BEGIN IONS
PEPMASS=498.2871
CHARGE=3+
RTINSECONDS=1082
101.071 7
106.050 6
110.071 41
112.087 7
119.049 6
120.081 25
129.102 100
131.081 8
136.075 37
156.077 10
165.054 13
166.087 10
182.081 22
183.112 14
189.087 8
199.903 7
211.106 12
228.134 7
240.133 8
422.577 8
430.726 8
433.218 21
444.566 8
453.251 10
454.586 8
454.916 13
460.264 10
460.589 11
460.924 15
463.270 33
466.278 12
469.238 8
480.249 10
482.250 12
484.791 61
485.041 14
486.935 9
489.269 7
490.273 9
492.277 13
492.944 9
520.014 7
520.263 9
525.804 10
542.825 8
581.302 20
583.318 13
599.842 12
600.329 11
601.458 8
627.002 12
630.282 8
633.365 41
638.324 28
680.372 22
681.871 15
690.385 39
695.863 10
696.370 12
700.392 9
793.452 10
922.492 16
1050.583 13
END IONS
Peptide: LNSKKEIVDRKY [very high, 99%]
Modified residues: none | Molecular formula: C66H113N19O20 | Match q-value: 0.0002 | Protein's organism: Homo sapiens | Stretches of unproven order: S3-K4, R10-K11
What each peak is: 112.087 (Imm-R-NH3), 136.075 (Imm-Y), 182.081 (y1), 211.106 (b2-NH3), 228.134 (b2), 422.577 (y10 3+), 460.589 (y11 3+), 460.924 (y11 3+ isotope), 466.278 (y3), 492.277 (precursor-H2O 3+), 525.804 (y8 2+), 581.302 (y4), 633.365 (y10 2+), 680.372 (y5), 681.871 (y11-NH3 2+), 690.385 (y11 2+), 700.392 (b6), 793.452 (y6), 922.492 (y7), 1050.583 (y8)

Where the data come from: Origin (species): Homo sapiens. Sample details: material: prefrontal cortex, sarkosyl-insoluble filament extract; clinical group: FTLD-TDP type C; extract: sarkosyl-insoluble, chymotrypsin digest; fraction: 4. The sample was digested using chymotrypsin. MS/MS on Q Exactive Plus, fragmentation by HCD.